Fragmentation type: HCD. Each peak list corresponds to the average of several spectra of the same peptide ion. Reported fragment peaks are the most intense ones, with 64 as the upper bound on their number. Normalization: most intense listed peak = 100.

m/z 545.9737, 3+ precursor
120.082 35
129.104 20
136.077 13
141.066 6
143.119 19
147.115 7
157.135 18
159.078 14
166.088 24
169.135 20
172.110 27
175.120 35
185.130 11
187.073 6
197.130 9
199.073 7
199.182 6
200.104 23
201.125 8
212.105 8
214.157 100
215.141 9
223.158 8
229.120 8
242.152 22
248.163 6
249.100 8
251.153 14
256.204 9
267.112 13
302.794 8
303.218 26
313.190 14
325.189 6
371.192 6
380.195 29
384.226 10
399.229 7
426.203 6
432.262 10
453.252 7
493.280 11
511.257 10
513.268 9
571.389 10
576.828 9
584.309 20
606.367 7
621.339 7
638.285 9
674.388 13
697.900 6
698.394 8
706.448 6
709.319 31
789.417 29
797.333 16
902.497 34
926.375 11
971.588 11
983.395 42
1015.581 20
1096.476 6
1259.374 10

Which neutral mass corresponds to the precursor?
With 1.00728 as the proton mass, (m/z − 1.00728) × 3 = 1634.899 Da.

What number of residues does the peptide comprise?
Peptide length = 13 residues.

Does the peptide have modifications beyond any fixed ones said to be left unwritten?
Yes: carbamidomethylation on the N-terminus.

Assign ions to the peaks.
* 175.120 = y1
* 303.218 = y2
* 432.262 = y3
* 674.388 = y5
* 789.417 = y6
* 902.497 = y7
* 1015.581 = y8
* 576.828 = y9(2+)
* 697.900 = y11(2+)
* 242.152 = b2
* 621.339 = b5
* 214.157 = a2
* 380.195 = int. LEH
* 493.280 = int. LLEH
* 698.394 = y11(2+) M+1

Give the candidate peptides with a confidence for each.
[Carbamidomethyl]-ALLEHLIDELEKR (confident)

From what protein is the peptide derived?
[Ribosomal protein bS18]-alanine N-acetyltransferase (rimI, P0A944), residues 83 to 95.

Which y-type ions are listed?
y1, y2, y3, y5, y6, y7, y8, y9 and y11.

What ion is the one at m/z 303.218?
For m/z 303.218, the assignment is y2: the last 2 residues (KR), charge 1+.

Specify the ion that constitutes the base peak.
m/z 214.157 is due to a2, that is, the first 2 residues (AL), charge 1+, minus CO.